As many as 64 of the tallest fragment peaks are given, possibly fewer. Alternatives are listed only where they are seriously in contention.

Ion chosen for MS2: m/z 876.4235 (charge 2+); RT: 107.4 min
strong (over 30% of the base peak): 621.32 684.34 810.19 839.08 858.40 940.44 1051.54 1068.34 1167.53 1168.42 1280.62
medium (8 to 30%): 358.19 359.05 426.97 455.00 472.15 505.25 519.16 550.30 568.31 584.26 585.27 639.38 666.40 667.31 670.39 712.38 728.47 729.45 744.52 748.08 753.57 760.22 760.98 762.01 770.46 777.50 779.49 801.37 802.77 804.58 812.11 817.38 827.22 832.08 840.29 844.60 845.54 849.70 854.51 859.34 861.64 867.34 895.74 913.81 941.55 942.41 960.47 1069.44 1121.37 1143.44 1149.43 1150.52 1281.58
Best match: NN[+0.9840]ELIVQTDDLYGEK
Confidence: moderate
Competing matches: N[+0.9840]NELIVQTDDLYGEK - very low
Assignments, taking the likeliest candidate: 940.44 y8; 1068.34 y9; 1167.53 y10; 584.26 y10^2; 1280.62 y11; 359.05 b3; 472.15 b4; 585.27 b5; 684.34 b6; 1143.44 b10; 568.31 b5-NH3; 666.40 b6-H2O; 867.34 precursor-H2O^2; 941.55 y8 13C; 1069.44 y9 13C; 1168.42 y10 13C; 1281.58 y11 13C

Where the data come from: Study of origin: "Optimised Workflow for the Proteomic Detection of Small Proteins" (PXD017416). Sample conditions: organism: Bacillus subtilis; strain: 168 trp+; material: cells; extract: Arg-C digest; method: LTQ Orbitrap Elite, CID. Fragmentation method: CID. Fragment tolerance: 0.5 m/z.